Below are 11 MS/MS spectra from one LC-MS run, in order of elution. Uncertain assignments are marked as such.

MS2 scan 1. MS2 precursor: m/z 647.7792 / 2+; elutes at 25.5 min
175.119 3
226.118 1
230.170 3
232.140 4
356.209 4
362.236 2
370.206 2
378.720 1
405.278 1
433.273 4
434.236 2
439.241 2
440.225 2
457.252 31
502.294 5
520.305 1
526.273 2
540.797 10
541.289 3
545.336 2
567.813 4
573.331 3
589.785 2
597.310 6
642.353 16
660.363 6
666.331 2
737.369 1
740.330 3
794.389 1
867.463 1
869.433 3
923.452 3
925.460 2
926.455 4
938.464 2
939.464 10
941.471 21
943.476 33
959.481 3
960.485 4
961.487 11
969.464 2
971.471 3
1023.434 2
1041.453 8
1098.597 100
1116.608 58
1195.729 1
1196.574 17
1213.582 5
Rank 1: (+304.21)-GAS(+79.97)AS(+79.97)PQGR
How sure: 99%
Theoretical neutral mass: 1293.5440 Da
Mass error: -0.1 ppm
Explained intensity: 16%
Residues the ladder does not order: S3-S5, P6-Q7
Ion assignments: [(175.12, "y1"), (232.14, "y2"), (457.25, "y4"), (362.24, "b1"), (433.27, "b2"), (439.24, "y4-H2O"), (440.23, "y4-NH3"), (526.27, "y5-H3PO4"), (597.31, "y6-H3PO4"), (502.29, "b3-H3PO4"), (573.33, "b4-H3PO4"), (740.33, "b5-H3PO4"), (405.28, "a2")]

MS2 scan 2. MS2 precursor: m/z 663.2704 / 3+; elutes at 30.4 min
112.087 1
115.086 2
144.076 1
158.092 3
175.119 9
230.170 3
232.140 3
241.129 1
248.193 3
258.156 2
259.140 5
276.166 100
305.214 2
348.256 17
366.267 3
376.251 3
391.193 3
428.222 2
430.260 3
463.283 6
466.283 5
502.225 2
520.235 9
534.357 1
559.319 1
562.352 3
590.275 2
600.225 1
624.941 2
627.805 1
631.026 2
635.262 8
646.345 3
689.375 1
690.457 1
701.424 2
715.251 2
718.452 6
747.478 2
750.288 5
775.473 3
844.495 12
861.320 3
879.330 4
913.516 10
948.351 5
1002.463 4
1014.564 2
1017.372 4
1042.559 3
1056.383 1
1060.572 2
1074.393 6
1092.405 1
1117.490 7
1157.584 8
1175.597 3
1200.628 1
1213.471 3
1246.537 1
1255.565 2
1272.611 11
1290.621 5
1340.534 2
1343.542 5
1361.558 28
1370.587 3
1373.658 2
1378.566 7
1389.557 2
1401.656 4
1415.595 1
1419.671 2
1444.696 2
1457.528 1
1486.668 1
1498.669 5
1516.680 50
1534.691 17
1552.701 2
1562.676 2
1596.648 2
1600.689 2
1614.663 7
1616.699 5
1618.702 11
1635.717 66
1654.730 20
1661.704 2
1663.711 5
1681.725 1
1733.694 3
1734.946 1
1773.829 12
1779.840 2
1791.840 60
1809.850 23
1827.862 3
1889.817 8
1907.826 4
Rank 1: (+304.21)-ASVRGS(+79.97)S(+79.97)EDDEDTR
How sure: 99%
Theoretical neutral mass: 1986.7894 Da
Mass error: +0.0 ppm
Explained intensity: 32%
Residues the ladder does not order: none
Ion assignments: [(175.12, "y1"), (276.17, "y2"), (391.19, "y3"), (520.24, "y4"), (635.26, "y5"), (750.29, "y6"), (879.33, "y7"), (376.25, "b1"), (463.28, "b2"), (562.35, "b3"), (718.45, "b4"), (775.47, "b5"), (158.09, "y1-NH3"), (258.16, "y2-H2O"), (259.14, "y2-NH3"), (502.23, "y4-H2O"), (861.32, "y7-H2O"), (948.35, "y8-H3PO4"), (701.42, "b4-NH3"), (844.50, "b6-H3PO4"), (1255.57, "b9-H3PO4"), (1370.59, "b10-H3PO4"), (1614.66, "b12-H3PO4"), (348.26, "a1"), (534.36, "a3"), (690.46, "a4"), (747.48, "a5"), (112.09, "Imm-R-NH3"), (305.21, "cleaved tag")]

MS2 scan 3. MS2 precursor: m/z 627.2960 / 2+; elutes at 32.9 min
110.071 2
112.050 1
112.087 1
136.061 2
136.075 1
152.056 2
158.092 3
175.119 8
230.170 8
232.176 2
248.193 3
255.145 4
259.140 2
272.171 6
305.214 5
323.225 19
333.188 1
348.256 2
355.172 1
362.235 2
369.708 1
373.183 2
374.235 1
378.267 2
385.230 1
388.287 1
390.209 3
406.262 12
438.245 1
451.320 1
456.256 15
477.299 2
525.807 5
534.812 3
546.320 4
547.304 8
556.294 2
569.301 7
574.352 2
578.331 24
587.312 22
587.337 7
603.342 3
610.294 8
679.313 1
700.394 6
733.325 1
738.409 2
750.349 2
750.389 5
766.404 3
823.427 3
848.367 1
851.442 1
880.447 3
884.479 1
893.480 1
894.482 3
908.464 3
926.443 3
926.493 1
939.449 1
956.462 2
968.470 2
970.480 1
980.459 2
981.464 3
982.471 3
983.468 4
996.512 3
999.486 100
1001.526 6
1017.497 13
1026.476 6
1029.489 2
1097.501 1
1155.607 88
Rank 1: (+304.21)-TAS(+79.97)GYGGTR
How sure: 90%
Theoretical neutral mass: 1252.5774 Da
Mass error: +0.1 ppm
Explained intensity: 14%
Residues the ladder does not order: G4-Y5, G7-T8
Ion assignments: [(175.12, "y1"), (333.19, "y3"), (390.21, "y4"), (610.29, "y6"), (406.26, "b1"), (477.30, "b2"), (158.09, "y1-NH3"), (259.14, "y2-NH3"), (373.18, "y4-NH3"), (679.31, "y7-H3PO4"), (750.35, "y8-H3PO4"), (546.32, "b3-H3PO4"), (603.34, "b4-H3PO4"), (766.40, "b5-H3PO4"), (823.43, "b6-H3PO4"), (880.45, "b7-H3PO4"), (378.27, "a1"), (112.09, "Imm-R-NH3"), (136.08, "Imm-Y"), (305.21, "cleaved tag")]

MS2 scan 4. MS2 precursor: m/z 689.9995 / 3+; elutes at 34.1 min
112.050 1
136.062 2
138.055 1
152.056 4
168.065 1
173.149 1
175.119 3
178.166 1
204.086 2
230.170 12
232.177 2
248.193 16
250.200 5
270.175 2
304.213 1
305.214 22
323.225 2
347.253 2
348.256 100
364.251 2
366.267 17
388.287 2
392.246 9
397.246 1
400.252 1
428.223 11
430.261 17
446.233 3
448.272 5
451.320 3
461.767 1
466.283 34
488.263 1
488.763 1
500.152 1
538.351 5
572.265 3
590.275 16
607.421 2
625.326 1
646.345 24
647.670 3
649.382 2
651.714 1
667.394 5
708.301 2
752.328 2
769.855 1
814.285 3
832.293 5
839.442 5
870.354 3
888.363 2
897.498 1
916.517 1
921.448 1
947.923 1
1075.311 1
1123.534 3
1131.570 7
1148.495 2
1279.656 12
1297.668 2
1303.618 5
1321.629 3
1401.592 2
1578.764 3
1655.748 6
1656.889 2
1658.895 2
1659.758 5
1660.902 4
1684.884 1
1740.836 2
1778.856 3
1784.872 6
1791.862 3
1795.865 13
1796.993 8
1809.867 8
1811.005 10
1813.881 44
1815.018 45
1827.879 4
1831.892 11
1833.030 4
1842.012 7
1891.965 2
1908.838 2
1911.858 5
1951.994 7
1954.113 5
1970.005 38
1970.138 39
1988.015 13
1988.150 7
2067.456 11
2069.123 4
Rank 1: (+304.21)-SPSDAGRSS(+79.97)GDESK(+304.21)
How sure: 35%
Runners-up: (+304.21)-SPS(+79.97)DAGRSSGDESK(+304.21) (prob. 30%); (+304.21)-SPSDAGRS(+79.97)SGDESK(+304.21) (prob. 25%)
Ion assignments under the best match: [(451.32, "y1"), (538.35, "y2"), (667.39, "y3"), (839.44, "y5"), (392.25, "b1"), (488.26, "b7²⁺"), (1401.59, "b11"), (649.38, "y3-H2O"), (1279.66, "y10-H3PO4"), (1578.76, "y13-H3PO4"), (1131.57, "b9-H3PO4"), (1303.62, "b11-H3PO4"), (364.25, "a1"), (305.21, "cleaved tag")]

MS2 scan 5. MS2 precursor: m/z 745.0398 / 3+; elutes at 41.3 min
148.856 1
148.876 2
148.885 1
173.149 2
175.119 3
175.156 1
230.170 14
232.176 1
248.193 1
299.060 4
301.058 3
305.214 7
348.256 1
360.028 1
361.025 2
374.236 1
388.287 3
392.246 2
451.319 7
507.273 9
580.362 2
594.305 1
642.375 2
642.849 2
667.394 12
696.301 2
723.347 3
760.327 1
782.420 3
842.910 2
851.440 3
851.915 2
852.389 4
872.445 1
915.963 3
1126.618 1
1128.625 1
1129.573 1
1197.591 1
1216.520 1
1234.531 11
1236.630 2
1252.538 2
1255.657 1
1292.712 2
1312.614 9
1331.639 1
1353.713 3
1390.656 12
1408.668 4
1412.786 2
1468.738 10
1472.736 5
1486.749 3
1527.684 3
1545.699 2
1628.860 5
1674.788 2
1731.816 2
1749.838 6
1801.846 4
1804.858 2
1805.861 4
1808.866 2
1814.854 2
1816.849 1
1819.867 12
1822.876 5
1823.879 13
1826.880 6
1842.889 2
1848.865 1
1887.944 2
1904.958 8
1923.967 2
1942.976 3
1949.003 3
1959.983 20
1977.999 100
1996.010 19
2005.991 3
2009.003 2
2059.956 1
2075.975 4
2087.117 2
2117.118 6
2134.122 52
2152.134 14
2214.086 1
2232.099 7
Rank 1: (+304.21)-SDSEEK(+304.21)S(+79.97)DSEK(+304.21)
How sure: 99%
Theoretical neutral mass: 2232.0980 Da
Mass error: -0.2 ppm
Explained intensity: 16%
Residues the ladder does not order: none
Ion assignments: [(451.32, "y1"), (580.36, "y2"), (667.39, "y3"), (782.42, "y4"), (392.25, "b1"), (507.27, "b2"), (594.31, "b3"), (723.35, "b4"), (852.39, "b5"), (642.85, "b6²⁺"), (851.44, "y5-H3PO4"), (642.38, "y6-H3PO4²⁺"), (1412.79, "y7-H3PO4"), (1628.86, "y9-H3PO4"), (872.45, "y10-H3PO4²⁺"), (1353.71, "b7-H3PO4"), (1468.74, "b8-H3PO4"), (842.91, "b10-H3PO4²⁺"), (305.21, "cleaved tag")]

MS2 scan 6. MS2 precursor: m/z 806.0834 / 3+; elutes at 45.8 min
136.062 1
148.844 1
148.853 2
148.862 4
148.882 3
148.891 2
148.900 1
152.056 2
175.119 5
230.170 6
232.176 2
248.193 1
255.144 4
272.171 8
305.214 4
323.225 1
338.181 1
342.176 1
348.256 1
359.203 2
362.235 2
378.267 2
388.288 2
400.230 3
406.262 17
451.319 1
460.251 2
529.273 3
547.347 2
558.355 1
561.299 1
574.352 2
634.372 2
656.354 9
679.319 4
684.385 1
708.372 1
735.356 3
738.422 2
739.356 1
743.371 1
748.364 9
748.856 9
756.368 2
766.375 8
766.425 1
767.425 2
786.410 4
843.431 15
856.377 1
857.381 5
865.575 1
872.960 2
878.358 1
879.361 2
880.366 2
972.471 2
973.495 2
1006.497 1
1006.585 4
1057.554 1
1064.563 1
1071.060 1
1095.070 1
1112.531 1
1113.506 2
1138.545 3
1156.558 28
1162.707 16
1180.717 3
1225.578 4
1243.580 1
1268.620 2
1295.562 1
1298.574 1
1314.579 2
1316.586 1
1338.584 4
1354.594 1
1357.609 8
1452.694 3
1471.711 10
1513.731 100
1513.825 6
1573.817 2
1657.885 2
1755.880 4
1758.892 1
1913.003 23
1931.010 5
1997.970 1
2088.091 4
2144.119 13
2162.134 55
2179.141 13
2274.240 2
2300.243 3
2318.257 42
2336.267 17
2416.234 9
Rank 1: (+304.21)-TPASK(+304.21)S(+79.97)PSEGPGATTSPR
How sure: 95%
Theoretical neutral mass: 2415.2292 Da
Mass error: -0.3 ppm
Explained intensity: 27%
Residues the ladder does not order: P2-A3, S4-K5, P7-S8, P11-A13
Ion assignments: [(175.12, "y1"), (272.17, "y2"), (359.20, "y3"), (460.25, "y4"), (561.30, "y5"), (786.41, "y8"), (843.43, "y9"), (972.47, "y10"), (1156.56, "y12"), (406.26, "b1"), (574.35, "b3"), (547.35, "b5²⁺"), (1573.82, "b9"), (255.14, "y2-NH3"), (342.18, "y3-NH3"), (1138.55, "y12-H2O"), (1225.58, "y13-H3PO4"), (1657.89, "y14-H3PO4"), (872.96, "y15-H3PO4²⁺"), (1913.00, "y17-H3PO4"), (1162.71, "b6-H3PO4"), (738.42, "b9-H3PO4²⁺"), (378.27, "a1"), (2416.23, "prec"), (305.21, "cleaved tag")]

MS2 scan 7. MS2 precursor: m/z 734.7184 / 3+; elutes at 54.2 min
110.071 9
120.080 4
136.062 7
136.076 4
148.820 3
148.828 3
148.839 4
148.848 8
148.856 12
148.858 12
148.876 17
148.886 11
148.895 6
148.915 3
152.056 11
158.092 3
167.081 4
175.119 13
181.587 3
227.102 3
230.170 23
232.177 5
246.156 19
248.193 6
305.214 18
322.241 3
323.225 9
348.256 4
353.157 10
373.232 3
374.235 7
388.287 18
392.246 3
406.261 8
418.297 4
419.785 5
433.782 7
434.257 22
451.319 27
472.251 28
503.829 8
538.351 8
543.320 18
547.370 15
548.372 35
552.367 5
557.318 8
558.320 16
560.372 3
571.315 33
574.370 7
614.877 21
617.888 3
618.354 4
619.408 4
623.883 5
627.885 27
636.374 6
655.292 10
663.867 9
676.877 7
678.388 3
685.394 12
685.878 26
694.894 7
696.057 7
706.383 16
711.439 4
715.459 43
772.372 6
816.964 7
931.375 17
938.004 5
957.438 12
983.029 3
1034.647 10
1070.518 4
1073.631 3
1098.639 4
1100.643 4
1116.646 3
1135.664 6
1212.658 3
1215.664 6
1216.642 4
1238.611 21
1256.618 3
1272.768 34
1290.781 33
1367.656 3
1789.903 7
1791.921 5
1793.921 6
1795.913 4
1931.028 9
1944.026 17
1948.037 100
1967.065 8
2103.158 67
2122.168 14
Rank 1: (+304.21)-K(+304.21)EPAISSQNS(+79.97)PEAR
How sure: 75%
Runners-up: (+304.21)-K(+304.21)EPAISS(+79.97)QNSPEAR (prob. 15%)
Ion assignments under the best match: [(175.12, "y1"), (246.16, "y2"), (472.25, "y4"), (433.78, "b2²⁺"), (1034.65, "b4"), (574.37, "b5²⁺"), (617.89, "b6²⁺"), (158.09, "y1-NH3"), (957.44, "y9-H3PO4"), (1070.52, "y10-H3PO4"), (1238.61, "y12-H3PO4"), (1367.66, "y13-H3PO4"), (816.96, "b10-H3PO4²⁺"), (305.21, "cleaved tag")]

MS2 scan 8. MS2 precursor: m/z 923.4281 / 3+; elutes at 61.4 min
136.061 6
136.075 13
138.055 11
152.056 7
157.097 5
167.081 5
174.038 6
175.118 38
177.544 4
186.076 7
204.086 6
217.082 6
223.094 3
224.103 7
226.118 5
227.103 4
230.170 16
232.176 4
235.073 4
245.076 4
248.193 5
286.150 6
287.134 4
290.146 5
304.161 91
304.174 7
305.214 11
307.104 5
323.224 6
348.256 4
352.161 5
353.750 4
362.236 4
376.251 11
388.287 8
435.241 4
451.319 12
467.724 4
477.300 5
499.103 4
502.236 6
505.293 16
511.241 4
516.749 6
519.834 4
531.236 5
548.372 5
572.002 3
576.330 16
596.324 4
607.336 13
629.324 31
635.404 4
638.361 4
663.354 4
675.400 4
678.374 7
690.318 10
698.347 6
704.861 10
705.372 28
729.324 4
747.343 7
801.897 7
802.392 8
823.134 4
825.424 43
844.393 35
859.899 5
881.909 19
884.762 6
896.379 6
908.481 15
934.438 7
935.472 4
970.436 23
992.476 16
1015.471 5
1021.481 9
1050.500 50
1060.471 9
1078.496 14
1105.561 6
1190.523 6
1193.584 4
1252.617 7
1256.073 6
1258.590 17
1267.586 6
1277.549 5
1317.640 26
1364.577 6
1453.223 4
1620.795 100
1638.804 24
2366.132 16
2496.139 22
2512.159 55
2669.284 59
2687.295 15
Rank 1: (+304.21)-GSSAAQEDPDRESQPLS(+79.97)PLDER
How sure: 99%
Theoretical neutral mass: 2767.2623 Da
Mass error: +0.1 ppm
Explained intensity: 34%
Residues the ladder does not order: S2-A4, Q6-E7, P9-Q14, P15-S17, P18-D20
Ion assignments: [(175.12, "y1"), (304.16, "y2"), (629.32, "y5"), (362.24, "b1"), (607.34, "b4"), (678.37, "b5"), (935.47, "b7"), (1050.50, "b8"), (881.91, "b14²⁺"), (286.15, "y2-H2O"), (287.13, "y2-NH3"), (698.35, "y6-H3PO4"), (908.48, "y8-H3PO4"), (1252.62, "y11-H3PO4"), (704.86, "y12-H3PO4²⁺"), (1620.80, "y14-H3PO4"), (1021.48, "b17-H3PO4²⁺"), (305.21, "cleaved tag")]

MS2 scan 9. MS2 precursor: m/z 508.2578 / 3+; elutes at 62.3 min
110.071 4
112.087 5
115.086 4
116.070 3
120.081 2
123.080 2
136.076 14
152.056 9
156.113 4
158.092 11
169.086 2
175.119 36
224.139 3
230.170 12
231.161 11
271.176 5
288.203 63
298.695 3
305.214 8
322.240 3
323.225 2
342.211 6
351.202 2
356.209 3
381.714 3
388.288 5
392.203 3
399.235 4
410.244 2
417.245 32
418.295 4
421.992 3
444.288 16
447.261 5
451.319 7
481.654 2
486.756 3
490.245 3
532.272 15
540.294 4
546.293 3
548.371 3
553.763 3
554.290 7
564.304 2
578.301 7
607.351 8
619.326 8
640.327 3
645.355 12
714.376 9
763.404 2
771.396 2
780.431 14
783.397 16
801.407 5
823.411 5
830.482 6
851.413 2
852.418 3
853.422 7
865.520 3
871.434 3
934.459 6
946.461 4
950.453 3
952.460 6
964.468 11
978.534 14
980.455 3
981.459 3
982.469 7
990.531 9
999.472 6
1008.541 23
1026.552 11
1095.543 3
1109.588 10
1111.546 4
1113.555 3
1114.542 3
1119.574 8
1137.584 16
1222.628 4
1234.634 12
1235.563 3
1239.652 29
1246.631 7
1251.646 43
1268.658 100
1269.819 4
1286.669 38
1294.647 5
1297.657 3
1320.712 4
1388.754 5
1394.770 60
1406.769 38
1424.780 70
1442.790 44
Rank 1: (+304.21)-RYSS(+79.97)LDELR
How sure: 98%
Theoretical neutral mass: 1521.7513 Da
Mass error: +0.2 ppm
Explained intensity: 29%
Residues the ladder does not order: Y2-S3
Ion assignments: [(175.12, "y1"), (288.20, "y2"), (417.25, "y3"), (532.27, "y4"), (645.36, "y5"), (231.16, "b1²⁺"), (356.21, "b3²⁺"), (553.76, "b6²⁺"), (1235.56, "b7"), (158.09, "y1-NH3"), (271.18, "y2-NH3"), (399.24, "y3-H2O"), (714.38, "y6-H3PO4"), (801.41, "y7-H3PO4"), (964.47, "y8-H3PO4"), (607.35, "b2-NH3"), (780.43, "b4-H3PO4"), (447.26, "b5-H3PO4²⁺"), (1008.54, "b6-H3PO4"), (1137.58, "b7-H3PO4"), (112.09, "Imm-R-NH3"), (136.08, "Imm-Y"), (305.21, "cleaved tag")]

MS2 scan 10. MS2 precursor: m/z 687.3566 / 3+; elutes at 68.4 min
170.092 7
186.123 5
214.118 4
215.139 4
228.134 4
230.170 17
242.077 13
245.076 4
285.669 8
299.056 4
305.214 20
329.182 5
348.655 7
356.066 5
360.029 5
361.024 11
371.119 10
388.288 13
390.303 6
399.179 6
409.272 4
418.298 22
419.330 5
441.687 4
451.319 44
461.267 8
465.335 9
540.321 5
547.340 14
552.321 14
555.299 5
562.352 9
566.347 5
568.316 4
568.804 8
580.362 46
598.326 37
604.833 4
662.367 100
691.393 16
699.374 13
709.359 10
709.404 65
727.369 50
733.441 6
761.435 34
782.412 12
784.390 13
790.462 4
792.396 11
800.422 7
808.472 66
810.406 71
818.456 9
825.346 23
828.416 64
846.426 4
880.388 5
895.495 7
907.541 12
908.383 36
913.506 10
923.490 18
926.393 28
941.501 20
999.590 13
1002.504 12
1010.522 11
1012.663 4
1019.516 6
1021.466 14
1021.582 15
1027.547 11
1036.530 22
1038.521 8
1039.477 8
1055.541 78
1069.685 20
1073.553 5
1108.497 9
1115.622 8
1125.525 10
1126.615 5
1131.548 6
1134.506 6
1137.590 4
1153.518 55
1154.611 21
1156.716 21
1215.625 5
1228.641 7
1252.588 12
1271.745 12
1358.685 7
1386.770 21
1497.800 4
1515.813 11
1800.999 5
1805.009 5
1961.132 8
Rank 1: (+304.21)-SS(+79.97)HETLNVVEEK(+304.21)
How sure: 90%
Runners-up: (+304.21)-S(+79.97)SHETLNVVEEK(+304.21) (prob. 5%)
Theoretical neutral mass: 2059.0484 Da
Mass error: -0.2 ppm
Explained intensity: 50%
Residues the ladder does not order: S1-H3
Ion assignments under the best match: [(451.32, "y1"), (580.36, "y2"), (709.40, "y3"), (808.47, "y4"), (907.54, "y5"), (1021.58, "y6"), (348.66, "b3²⁺"), (825.35, "b4"), (926.39, "b5"), (1039.48, "b6"), (1153.52, "b7"), (1252.59, "b8"), (562.35, "y2-H2O"), (691.39, "y3-H2O"), (790.46, "y4-H2O"), (461.27, "b2-H3PO4"), (598.33, "b3-H3PO4"), (727.37, "b4-H3PO4"), (828.42, "b5-H3PO4"), (908.38, "b5-H2O"), (941.50, "b6-H3PO4"), (1021.47, "b6-H2O"), (1055.54, "b7-H3PO4"), (1154.61, "b8-H3PO4"), (1125.53, "a7"), (186.12, "internal-NV-CO"), (214.12, "internal-NV"), (215.14, "internal-TL"), (228.13, "internal-LN"), (329.18, "internal-TLN"), (305.21, "cleaved tag")]

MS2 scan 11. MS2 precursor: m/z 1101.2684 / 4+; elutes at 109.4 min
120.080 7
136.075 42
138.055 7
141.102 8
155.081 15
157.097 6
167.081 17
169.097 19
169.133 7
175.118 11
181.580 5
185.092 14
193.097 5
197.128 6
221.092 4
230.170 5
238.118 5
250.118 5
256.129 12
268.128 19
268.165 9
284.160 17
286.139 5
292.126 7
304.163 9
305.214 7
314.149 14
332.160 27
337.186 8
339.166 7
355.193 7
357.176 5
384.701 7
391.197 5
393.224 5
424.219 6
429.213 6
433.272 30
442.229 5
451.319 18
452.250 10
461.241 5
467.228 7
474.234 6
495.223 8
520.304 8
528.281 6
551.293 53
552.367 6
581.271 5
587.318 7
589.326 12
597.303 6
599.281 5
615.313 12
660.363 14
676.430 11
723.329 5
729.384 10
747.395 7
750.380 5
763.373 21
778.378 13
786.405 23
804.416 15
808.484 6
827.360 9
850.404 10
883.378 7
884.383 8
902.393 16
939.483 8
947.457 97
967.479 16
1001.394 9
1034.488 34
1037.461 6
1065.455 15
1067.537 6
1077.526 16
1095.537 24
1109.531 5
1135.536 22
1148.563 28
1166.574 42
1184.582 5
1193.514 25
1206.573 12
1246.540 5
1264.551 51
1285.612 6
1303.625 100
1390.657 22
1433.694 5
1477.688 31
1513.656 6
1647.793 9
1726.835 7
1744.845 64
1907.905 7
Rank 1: (+304.21)-QSS(+79.97)ASGYQAPSTPSFPVSPAYYPGLSSPATSPSPDSAAFR
How sure: 90%
Runners-up: (+304.21)-QS(+79.97)SASGYQAPSTPSFPVSPAYYPGLSSPATSPSPDSAAFR (prob. 5%)
Theoretical neutral mass: 4401.0439 Da
Mass error: +0.1 ppm
Explained intensity: 79%
Residues the ladder does not order: S3-G6, P10-Y21, G24-L25, P34-D35, S36-A37, A38-F39
Ion assignments under the best match: [(175.12, "y1"), (393.22, "y3"), (551.29, "y5"), (763.37, "y7"), (850.40, "y8"), (947.46, "y9"), (474.23, "y9²⁺"), (1034.49, "y10"), (1135.54, "y11"), (1206.57, "y12"), (1303.63, "y13"), (1390.66, "y14"), (1477.69, "y15"), (1647.79, "y17"), (1744.85, "y18"), (1907.91, "y19"), (433.27, "b1"), (520.30, "b2"), (902.39, "b6"), (1065.46, "b7"), (1193.51, "b8"), (1264.55, "b9"), (1285.61, "y13-H2O"), (1726.84, "y18-H2O"), (589.33, "b3-H3PO4"), (660.36, "b4-H3PO4"), (747.40, "b5-H3PO4"), (827.36, "b5-H2O"), (804.42, "b6-H3PO4"), (884.38, "b6-H2O"), (967.48, "b7-H3PO4"), (1095.54, "b8-H3PO4"), (1166.57, "b9-H3PO4"), (1246.54, "b9-H2O"), (1037.46, "a7"), (141.10, "internal-AP-CO"), (155.08, "internal-PG"), (157.10, "internal-PS-CO"), (167.08, "internal-PS-H2O"), (169.10, "internal-AP"), (169.13, "internal-PV-CO"), (185.09, "internal-PS"), (193.10, "internal-GY-CO"), (197.13, "internal-PV"), (221.09, "internal-GY"), (238.12, "internal-APS-H2O"), (256.13, "internal-APS"), (268.13, "internal-PST-H2O"), (268.17, "internal-PGL"), (284.16, "internal-PVS"), (286.14, "internal-PST"), (292.13, "internal-YQ"), (314.15, "internal-PSF-H2O"), (332.16, "internal-PSF"), (357.18, "internal-APST"), (429.21, "internal-PSFP"), (442.23, "internal-PGLSS"), (452.25, "internal-PVSPA"), (495.22, "internal-PAYY"), (528.28, "internal-PSFPV"), (615.31, "internal-PSFPVS"), (120.08, "Imm-F"), (136.08, "Imm-Y"), (305.21, "cleaved tag")]

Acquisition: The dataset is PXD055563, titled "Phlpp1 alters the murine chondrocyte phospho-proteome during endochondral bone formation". The specimen is from Mus musculus. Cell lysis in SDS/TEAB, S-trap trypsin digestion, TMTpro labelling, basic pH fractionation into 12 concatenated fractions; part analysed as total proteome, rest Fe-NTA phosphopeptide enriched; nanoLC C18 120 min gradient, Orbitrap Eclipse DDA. Proteins were cut into peptides with trypsin.